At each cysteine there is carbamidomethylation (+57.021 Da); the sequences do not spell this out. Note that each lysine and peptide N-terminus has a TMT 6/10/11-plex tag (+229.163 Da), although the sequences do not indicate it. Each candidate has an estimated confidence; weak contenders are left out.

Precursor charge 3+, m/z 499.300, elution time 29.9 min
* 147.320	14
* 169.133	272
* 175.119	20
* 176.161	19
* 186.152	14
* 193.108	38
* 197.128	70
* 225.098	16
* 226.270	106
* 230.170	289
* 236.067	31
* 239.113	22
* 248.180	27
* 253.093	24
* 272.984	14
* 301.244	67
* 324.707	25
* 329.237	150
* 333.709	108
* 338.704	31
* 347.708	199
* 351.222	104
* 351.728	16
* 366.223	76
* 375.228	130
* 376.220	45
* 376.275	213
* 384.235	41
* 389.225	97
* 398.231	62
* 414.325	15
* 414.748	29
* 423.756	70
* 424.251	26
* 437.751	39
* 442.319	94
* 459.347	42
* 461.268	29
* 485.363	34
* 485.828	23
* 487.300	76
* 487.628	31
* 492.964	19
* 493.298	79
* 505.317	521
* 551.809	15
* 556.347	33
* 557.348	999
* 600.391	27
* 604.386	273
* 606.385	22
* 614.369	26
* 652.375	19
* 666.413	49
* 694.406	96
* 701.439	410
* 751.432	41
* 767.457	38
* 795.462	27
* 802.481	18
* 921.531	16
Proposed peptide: VIDHTPVEK
Probability: 99%
Monoisotopic mass: 1494.8812 Da | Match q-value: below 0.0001 | Protein: Msx2-interacting protein (SPEN, Q96T58)
Peak annotations: 169.133 internal PV-CO | 197.128 internal PV | 225.098 internal DH-CO | 230.170 intact tag | 239.113 internal HT | 253.093 internal DH | 301.244 a1 | 329.237 b1 | 338.704 b4-H2O(2+) | 347.708 b4(2+) | 351.222 y4(2+) | 376.275 y1 | 389.225 b5-H2O(2+) | 398.231 b5(2+) | 414.325 a2 | 437.751 b6-H2O(2+) | 442.319 b2 | 461.268 y6-H2O(2+) | 493.298 parent-H2O(3+) | 505.317 y2 | 551.809 b8-H2O(2+) | 557.348 b3 | 604.386 y3 | 666.413 a4 | 694.406 b4 | 701.439 y4 | 767.457 a5 | 795.462 b5 | 802.481 y5 | 921.531 y6-H2O

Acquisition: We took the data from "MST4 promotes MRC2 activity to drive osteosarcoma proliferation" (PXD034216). The origin of the sample is Homo sapiens. Experimental condition: strain: SaOS-2; material: osteosarcoma cells; tmt mix: MST4 overexpression and empty vector control, three replicates each. Protease used: trypsin. MS/MS on Orbitrap Fusion, fragmentation by HCD.